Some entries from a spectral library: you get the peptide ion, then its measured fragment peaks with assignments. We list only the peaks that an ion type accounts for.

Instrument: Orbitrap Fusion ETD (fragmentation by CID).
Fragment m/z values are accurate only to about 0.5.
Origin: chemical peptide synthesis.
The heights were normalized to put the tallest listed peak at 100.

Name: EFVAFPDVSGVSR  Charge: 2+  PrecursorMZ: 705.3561
358.26,"8" = b3-H2O
376.18,"7" = b3
429.18,"19" = b4-H2O
447.17,"7" = b4
505.25,"8" = y5
566.33,"11" = a5
576.27,"19" = b5-H2O
594.32,"28" = b5
673.37,"9" = b6-H2O
691.20,"11" = b6
696.53,"45" = prec-H2O++
816.43,"100" = y8
817.49,"16" = y8 13C
905.52,"6" = b8
963.49,"26" = y9
964.64,"11" = y9 13C
1034.52,"20" = y10
P(correct): 0.99